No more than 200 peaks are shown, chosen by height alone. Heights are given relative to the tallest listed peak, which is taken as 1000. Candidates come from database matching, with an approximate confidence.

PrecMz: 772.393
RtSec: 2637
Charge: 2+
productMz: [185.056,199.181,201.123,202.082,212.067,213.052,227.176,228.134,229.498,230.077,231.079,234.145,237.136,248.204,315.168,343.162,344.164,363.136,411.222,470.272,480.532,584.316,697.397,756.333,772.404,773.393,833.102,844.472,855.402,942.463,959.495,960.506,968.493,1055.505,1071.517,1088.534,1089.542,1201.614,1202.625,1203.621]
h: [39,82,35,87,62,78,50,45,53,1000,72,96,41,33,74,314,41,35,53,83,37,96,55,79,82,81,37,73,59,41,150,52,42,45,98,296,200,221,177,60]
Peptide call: DNIIEDFINHVSK (confidence 99%)
Bonds covered: 9 of 12; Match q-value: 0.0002; Measured neutral mass: 1542.771 Da; Order not shown by the fragments: D1-N2, H10-V11, S12-K13
What each peak is:
ion	m/z
internal-II-CO	199.18
a2	202.08
b2-H2O	212.07
b2-NH3	213.05
internal-II	227.18
internal-NI	228.13
b2	230.08
b2 13C	231.08
y2	234.15
internal-HV	237.14
a3	315.17
b3	343.16
b3 13C	344.16
y4	470.27
y5	584.32
y6	697.40
y7	844.47
b8-H2O	942.46
y8	959.50
y8 13C	960.51
y9-NH3	1071.52
y9	1088.53
y9 13C	1089.54
y10	1201.61
y10 13C	1202.63
y10 13C2	1203.62

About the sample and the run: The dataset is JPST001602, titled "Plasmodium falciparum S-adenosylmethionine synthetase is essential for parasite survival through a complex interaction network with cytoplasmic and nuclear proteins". Sample details: organism: Plasmodium falciparum; strain: NF54; extract: streptavidin pull-down of biotinylated proteins; method: nanoLC-MS/MS Orbitrap Exploris 480 DDA positive mode. Protease used: trypsin. Fragment ions were generated by HCD.